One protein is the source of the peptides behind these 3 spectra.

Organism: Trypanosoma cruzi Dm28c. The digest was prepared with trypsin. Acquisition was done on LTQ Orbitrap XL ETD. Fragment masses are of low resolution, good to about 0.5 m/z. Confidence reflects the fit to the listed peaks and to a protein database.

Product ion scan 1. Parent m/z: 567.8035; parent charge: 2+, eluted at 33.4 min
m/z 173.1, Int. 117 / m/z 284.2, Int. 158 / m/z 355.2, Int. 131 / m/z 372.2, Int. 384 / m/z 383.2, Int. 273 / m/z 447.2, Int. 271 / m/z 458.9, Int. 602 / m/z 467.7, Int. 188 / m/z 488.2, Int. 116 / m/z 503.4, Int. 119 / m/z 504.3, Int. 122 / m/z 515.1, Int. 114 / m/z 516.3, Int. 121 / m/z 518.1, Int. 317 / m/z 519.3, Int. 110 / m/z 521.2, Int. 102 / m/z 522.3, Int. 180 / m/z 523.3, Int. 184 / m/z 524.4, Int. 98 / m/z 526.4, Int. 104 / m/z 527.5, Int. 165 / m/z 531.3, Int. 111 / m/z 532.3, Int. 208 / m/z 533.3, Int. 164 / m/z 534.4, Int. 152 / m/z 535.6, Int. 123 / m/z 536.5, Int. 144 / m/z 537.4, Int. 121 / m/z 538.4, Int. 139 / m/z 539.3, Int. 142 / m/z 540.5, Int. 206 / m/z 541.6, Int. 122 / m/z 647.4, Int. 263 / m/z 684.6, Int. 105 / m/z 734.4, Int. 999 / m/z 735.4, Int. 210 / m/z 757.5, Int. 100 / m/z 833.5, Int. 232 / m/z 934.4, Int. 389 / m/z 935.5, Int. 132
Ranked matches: {"SLTVSEASNVK": "99%"}
Fragment assignments: y7 (734.4) | y9-H2O 2+ (458.9) | y9 (934.4) | b4-H2O (383.2) | y4 (447.2) | y6 (647.4) | y8 (833.5) | y7 isotope (735.4) | b3-H2O (284.2) | y9 isotope (935.5) | a2 (173.1) | b5 (488.2)

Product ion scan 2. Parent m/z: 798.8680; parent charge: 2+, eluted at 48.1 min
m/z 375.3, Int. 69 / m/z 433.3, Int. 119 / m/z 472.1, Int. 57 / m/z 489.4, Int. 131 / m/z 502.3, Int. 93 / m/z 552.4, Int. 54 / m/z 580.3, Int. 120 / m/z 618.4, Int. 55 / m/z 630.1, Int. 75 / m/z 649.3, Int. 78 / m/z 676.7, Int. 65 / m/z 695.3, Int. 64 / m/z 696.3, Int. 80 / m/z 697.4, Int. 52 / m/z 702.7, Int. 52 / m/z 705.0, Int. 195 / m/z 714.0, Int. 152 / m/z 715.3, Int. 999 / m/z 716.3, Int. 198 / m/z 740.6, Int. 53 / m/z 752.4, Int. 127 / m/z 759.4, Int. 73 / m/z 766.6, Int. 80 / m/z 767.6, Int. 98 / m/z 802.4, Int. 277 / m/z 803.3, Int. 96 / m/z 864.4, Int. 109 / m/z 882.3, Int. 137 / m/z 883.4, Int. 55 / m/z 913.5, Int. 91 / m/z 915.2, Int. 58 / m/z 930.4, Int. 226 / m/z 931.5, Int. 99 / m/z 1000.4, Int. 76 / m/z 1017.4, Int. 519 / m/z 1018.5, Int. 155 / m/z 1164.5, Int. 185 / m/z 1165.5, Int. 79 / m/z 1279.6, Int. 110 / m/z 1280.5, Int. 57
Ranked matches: {"VAFDFSQSPENAER": "99%"}
Fragment assignments: y6 (715.3) | y9 (1017.4) | y7 (802.4) | y8 (930.4) | y6 isotope (716.3) | y12-H2O 2+ (705.0) | y10 (1164.5) | y9 isotope (1018.5) | y12 2+ (714.0) | b8 (882.3) | y4 (489.4) | b5 (580.3) | b4 (433.3) | y11 (1279.6) | b8-H2O (864.4) | y8 isotope (931.5) | y7 isotope (803.3) | y8-NH3 (913.5) | y10 isotope (1165.5) | b6-H2O (649.3) | y9-NH3 (1000.4) | y3 (375.3) | y11 isotope (1280.5) | b8 isotope (883.4) | y5 (618.4) | a5 (552.4)

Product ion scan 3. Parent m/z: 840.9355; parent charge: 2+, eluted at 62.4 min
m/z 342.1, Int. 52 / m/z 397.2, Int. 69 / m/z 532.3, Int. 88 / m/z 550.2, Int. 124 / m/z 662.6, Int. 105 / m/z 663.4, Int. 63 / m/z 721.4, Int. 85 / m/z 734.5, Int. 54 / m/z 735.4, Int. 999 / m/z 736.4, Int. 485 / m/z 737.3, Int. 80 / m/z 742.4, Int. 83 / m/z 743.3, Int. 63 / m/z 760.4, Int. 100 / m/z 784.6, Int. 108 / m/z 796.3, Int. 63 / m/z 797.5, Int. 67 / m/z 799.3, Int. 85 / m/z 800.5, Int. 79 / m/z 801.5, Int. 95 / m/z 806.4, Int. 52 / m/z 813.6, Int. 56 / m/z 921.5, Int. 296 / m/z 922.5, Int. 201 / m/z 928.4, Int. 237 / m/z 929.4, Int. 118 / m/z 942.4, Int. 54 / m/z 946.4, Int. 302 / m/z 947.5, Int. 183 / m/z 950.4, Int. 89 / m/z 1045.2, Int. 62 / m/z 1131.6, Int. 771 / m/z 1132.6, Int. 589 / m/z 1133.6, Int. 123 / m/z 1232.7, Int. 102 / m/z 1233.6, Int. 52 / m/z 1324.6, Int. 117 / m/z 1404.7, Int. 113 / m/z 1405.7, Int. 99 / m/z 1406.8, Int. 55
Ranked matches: {"IYGDTPLWPQLYSK": "99%"}
Fragment assignments: y6 (735.4) | y9 (1131.6) | y9 isotope (1132.6) | y6 isotope (736.4) | b8 (946.4) | y7 (921.5) | b8-H2O (928.4) | y7 isotope (922.5) | b8 isotope (947.5) | b5 (550.2) | b8-H2O isotope (929.4) | y12 (1404.7) | y13 2+ (784.6) | y10 (1232.7) | b7 (760.4) | y12 isotope (1405.7) | b5-H2O (532.3) | b7-H2O (742.4) | y3 (397.2) | y10 isotope (1233.6)

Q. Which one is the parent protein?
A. CHAT domain-containing protein (TCDM_07956, V5D9G5).

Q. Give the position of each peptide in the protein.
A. SLTVSEASNVK (495-505), IYGDTPLWPQLYSK (997-1010), VAFDFSQSPENAER (1011-1024).

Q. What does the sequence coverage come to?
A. Residue count: 39 covered of 1365 total (3%).